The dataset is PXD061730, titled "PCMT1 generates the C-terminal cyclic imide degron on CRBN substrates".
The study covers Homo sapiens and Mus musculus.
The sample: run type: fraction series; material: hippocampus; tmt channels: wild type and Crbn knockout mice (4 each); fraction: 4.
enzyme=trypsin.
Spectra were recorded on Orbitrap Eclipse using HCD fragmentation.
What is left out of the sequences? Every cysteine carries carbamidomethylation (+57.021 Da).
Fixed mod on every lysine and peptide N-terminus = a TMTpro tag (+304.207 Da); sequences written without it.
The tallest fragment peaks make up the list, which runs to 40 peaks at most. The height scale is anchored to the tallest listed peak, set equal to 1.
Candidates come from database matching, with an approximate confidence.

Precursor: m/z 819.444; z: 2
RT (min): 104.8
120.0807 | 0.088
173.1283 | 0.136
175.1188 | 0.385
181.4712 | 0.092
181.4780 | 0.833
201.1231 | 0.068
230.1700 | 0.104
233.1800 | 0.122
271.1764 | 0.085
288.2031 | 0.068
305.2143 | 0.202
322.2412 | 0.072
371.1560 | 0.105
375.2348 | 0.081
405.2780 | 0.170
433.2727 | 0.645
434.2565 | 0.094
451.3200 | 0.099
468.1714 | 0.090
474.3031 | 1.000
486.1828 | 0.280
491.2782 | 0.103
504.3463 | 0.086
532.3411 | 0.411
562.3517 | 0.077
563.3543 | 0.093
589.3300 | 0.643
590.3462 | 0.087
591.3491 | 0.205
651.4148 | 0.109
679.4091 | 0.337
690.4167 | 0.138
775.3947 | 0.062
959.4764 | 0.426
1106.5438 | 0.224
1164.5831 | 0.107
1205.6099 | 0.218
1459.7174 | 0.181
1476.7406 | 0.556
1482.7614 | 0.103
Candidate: QVFPSADDVSIR
Estimated probability: 99%
Lower-ranked matches: none close
Molecular formula: C66[13C]7H117N17[15N]2O23
Backbone bonds with an ion: 9 of 11
Source protein: BEN domain-containing protein 6 (Bend6, Q6PFX2)
Residues: 242-253
Protein's organism: Mus musculus
Precursor neutral mass: 1636.873 Da
Order not fixed by the main ion series: P4-S5, A6-D7
Peak annotations: 175.1188 [y1] | 288.2031 [y2] | 375.2348 [y3] | 474.3031 [y4] | 589.3300 [y5] | 775.3947 [y7] | 959.4764 [y9] | 1106.5438 [y10] | 1205.6099 [y11] | 433.2727 [b1] | 532.3411 [b2] | 679.4091 [b3] | 1164.5831 [b8] | 271.1764 [y2-NH3] | 405.2780 [a1] | 504.3463 [a2] | 651.4148 [a3] | 173.1283 [internal-SI-CO] | 201.1231 [internal-SI] | 371.1560 [internal-PSAD] | 486.1828 [internal-PSADD] | 120.0807 [imm F] | 305.2143 [whole tag]